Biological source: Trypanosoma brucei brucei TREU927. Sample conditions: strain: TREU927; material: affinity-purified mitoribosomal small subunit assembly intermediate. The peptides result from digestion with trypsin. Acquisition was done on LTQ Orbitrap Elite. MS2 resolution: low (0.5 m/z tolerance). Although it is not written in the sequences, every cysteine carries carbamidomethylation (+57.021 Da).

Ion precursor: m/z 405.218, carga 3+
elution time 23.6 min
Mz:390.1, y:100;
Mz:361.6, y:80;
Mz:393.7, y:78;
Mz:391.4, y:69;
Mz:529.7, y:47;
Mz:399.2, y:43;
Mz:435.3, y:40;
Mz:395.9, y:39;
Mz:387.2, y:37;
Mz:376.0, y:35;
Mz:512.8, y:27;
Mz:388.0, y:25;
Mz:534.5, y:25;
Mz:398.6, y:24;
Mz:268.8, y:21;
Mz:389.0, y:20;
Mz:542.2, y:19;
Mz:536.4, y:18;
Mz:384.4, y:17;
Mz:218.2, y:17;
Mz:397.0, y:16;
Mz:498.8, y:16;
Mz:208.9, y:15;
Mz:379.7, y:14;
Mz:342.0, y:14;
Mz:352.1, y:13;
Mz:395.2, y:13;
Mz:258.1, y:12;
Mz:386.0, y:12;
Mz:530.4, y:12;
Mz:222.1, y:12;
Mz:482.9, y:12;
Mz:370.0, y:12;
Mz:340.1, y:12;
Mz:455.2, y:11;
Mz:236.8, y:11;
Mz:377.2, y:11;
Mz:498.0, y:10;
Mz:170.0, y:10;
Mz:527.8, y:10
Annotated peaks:
- b6++, 340.1
- y3, 435.3
- y4, 536.4
Call: KMTGFLTPYR [fairly high]
Elemental formula: C56H88N14O14S
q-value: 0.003
Protein match: Uncharacterized protein (Tb09.211.3000, Q38DK6)
Residues: 27-36
Species: Trypanosoma brucei